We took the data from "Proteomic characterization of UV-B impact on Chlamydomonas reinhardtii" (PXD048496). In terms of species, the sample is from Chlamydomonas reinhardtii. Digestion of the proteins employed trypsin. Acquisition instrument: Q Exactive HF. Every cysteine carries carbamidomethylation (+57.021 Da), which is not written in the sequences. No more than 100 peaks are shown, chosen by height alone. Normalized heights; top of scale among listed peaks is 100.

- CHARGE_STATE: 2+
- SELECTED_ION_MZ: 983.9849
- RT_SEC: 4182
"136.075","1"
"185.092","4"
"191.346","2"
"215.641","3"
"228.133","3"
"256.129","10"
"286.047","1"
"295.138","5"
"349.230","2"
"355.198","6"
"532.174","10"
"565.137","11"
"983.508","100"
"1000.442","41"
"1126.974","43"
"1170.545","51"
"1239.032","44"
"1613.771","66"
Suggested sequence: (+42.01)-AAAVGSNALGIDANNFYTR
Probability: 90%
Other candidates: none in contention
Modified residues: acetylation on the N-terminus
Elemental formula: C85H131N25O29
Calculated mass: 1965.9545 Da
Intensity explained: 29%
Bond coverage: 5 of 18
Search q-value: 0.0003
Source protein: Uncharacterized protein (CHLRE_03g176050v5, A0A2K3DXE1)
Position in protein: 2-20
Species: Chlamydomonas reinhardtii
Residues whose order the peaks leave open: A1-A2, G5-L9, G10-I11, D12-R19
Matched peaks: y(8) at 1000.442, y(10) at 1170.545, b(2) at 185.092, b(3) at 256.129, b(4) at 355.198, a(3) at 228.133, Y immonium at 136.075